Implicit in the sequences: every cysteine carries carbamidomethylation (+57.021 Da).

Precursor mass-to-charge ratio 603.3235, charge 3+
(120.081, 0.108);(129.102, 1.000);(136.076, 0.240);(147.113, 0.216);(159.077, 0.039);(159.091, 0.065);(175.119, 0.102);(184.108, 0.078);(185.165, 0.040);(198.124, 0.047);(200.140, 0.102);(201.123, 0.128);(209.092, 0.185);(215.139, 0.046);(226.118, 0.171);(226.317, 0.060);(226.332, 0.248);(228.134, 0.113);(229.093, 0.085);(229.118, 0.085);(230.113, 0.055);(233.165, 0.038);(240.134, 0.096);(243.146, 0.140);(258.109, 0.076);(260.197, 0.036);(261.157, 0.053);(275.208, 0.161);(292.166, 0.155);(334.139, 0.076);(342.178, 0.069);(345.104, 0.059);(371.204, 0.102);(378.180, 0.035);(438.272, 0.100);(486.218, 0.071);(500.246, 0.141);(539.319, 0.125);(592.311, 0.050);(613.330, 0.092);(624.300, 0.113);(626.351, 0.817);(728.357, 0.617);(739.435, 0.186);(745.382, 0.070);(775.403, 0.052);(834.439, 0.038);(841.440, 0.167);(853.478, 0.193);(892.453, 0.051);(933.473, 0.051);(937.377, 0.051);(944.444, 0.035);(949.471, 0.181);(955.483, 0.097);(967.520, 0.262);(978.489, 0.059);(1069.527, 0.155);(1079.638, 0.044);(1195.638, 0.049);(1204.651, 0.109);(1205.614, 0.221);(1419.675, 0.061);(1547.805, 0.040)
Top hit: NKQELDINNISTYKK, 99%
Modified residues: none
Chemical formula: C78H130N22O27
Calculated mass: 1806.9476 Da
Backbone bonds with an ion: 13 of 14
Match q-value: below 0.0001
Taxon: Rattus norvegicus
Measured neutral mass: 1806.949 Da
Order not fixed by the main ion series: N1-K2
Peak identities:
(120.081, 0.108) = ?;(129.102, 1.000) = y1-H2O;(136.076, 0.240) = immonium Y;(147.113, 0.216) = y1;(159.077, 0.039) = ?;(159.091, 0.065) = ?;(175.119, 0.102) = ?;(184.108, 0.078) = ?;(185.165, 0.040) = ?;(198.124, 0.047) = ?;(200.140, 0.102) = int(IN-CO);(201.123, 0.128) = int(IS);(209.092, 0.185) = ?;(215.139, 0.046) = ?;(226.118, 0.171) = b2-NH3;(226.317, 0.060) = ?;(226.332, 0.248) = ?;(228.134, 0.113) = int(IN);(229.093, 0.085) = int(NN);(229.118, 0.085) = int(LD);(230.113, 0.055) = int(QE-CO);(233.165, 0.038) = ?;(240.134, 0.096) = ?;(243.146, 0.140) = b2;(258.109, 0.076) = int(QE);(260.197, 0.036) = ?;(261.157, 0.053) = y4-H2O++;(275.208, 0.161) = y2;(292.166, 0.155) = int(YK);(334.139, 0.076) = ?;(342.178, 0.069) = int(INN);(345.104, 0.059) = ?;(371.204, 0.102) = b3;(378.180, 0.035) = ?;(438.272, 0.100) = y3;(486.218, 0.071) = int(QELD);(500.246, 0.141) = b4;(539.319, 0.125) = y4;(592.311, 0.050) = ?;(613.330, 0.092) = b5;(624.300, 0.113) = ?;(626.351, 0.817) = y5;(728.357, 0.617) = b6;(739.435, 0.186) = y6;(745.382, 0.070) = ?;(775.403, 0.052) = ?;(834.439, 0.038) = ?;(841.440, 0.167) = b7;(853.478, 0.193) = y7;(892.453, 0.051) = ?;(933.473, 0.051) = ?;(937.377, 0.051) = ?;(944.444, 0.035) = ?;(949.471, 0.181) = ?;(955.483, 0.097) = b8;(967.520, 0.262) = y8;(978.489, 0.059) = ?;(1069.527, 0.155) = b9;(1079.638, 0.044) = ?;(1195.638, 0.049) = y10;(1204.651, 0.109) = ?;(1205.614, 0.221) = ?;(1419.675, 0.061) = ?;(1547.805, 0.040) = y13-H2O

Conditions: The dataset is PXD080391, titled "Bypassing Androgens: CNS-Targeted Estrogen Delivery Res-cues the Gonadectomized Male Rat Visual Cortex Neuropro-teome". Taxonomy: Rattus norvegicus. Sample conditions: strain: Brown Norway; material: visual cortex; treatment: orchiectomy. Proteins were proteolysed with trypsin. Instrument: Orbitrap Exploris 480.